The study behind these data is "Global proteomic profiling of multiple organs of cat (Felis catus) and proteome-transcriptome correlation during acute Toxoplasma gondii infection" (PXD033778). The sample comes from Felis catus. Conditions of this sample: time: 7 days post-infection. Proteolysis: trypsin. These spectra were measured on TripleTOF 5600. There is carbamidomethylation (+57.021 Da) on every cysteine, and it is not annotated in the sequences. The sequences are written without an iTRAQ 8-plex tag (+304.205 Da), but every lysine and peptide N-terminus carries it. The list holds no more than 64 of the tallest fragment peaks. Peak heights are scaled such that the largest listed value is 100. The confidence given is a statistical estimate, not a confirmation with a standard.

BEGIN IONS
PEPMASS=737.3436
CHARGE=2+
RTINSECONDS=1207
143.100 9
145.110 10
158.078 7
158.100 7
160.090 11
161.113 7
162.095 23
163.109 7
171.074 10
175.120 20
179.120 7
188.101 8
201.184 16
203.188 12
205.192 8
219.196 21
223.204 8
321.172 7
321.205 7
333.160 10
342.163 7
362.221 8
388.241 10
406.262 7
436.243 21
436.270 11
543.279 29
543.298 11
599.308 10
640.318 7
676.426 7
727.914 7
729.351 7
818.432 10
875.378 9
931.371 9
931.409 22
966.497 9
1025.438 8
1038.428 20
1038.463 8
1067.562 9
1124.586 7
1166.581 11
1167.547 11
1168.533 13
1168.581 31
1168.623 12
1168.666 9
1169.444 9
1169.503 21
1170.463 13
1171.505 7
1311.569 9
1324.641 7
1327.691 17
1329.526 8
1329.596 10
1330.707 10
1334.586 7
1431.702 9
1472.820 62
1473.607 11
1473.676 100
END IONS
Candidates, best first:
  MYGCDVGPDR | 90%
Modifications: only the fixed ones; Calculated mass: 1472.6695 Da; Mass error: +2.1 ppm; Intensity explained: 25%; Stretches of unproven order: G3-D5, V6-D9
Fragment matches: 175.12 y_1+; 543.28 y_5+; 599.31 b_2+; 875.38 y_8+; 931.41 b_5+; 1038.43 y_9+; 1473.68 parent+